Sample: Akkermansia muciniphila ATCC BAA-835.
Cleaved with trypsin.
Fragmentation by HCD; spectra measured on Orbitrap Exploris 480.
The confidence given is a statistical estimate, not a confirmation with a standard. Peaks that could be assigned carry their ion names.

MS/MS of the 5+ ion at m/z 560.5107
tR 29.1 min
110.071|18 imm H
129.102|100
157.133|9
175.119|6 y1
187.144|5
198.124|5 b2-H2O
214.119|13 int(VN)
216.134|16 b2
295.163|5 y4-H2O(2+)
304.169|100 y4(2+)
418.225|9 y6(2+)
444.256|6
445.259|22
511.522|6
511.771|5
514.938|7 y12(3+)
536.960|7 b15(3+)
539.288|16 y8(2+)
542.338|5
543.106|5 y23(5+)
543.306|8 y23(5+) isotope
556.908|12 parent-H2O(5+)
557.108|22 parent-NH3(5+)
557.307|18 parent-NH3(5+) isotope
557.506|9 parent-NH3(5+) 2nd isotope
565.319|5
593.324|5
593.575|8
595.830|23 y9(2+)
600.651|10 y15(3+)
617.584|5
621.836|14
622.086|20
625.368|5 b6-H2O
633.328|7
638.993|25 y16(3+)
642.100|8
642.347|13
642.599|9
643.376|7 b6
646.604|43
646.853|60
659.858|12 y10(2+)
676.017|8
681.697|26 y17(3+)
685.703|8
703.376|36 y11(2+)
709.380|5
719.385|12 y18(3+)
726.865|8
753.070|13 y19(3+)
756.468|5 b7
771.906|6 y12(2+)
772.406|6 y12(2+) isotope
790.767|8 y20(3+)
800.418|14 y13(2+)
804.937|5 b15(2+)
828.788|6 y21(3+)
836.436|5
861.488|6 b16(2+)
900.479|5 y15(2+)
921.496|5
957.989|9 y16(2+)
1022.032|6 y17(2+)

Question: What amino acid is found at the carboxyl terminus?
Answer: That is arginine (R).

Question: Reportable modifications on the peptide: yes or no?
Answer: None to report.

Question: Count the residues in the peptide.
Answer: Peptide length = 24 residues.

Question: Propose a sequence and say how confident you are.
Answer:
1) SKVNLTIKDSLGHSQILELDERFR, confident, 99%